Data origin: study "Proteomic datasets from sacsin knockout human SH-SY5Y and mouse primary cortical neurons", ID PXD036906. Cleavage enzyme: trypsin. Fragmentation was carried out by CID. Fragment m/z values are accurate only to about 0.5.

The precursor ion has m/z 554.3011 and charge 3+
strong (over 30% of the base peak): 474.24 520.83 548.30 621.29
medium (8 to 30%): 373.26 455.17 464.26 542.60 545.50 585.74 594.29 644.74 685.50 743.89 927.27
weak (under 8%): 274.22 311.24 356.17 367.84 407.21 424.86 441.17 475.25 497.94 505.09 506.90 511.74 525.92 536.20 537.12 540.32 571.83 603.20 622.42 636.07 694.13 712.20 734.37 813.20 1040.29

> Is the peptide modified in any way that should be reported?
The answer is yes: a TMT 6/10/11-plex tag on the N-terminus.

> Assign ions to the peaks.
274.22: y2 | 311.24: y5^2 | 356.17: y3-NH3 | 367.84: y6^2 | 373.26: y3 | 424.86: y7^2 | 455.17: b6-H2O^2 | 464.26: b6^2 | 474.24: y4 | 511.74: b7-H2O^2 | 520.83: b7^2 | 548.30: precursor-H2O^3 | 585.74: b8-H2O^2 or b8-NH3^2 | 594.29: b8^2 | 603.20: y5-H2O | 621.29: y5 | 622.42: y5 iso1 | 644.74: b9^2 | 685.50: b10-H2O^2 | 712.20: b4 | 734.37: y6 | 743.89: b11^2 | 813.20: b5 | 927.27: b6 | 1040.29: b7

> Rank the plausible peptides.
(+229.16)-FGYDTNLFTVVR (confidence 99%)

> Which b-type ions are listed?
b4, b5, b6, b7, b8, b9 and b11.

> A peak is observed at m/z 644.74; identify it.
Assignment for m/z 644.74: b9^2, i.e. the first 9 residues (FGYDTNLFT), charge 2+.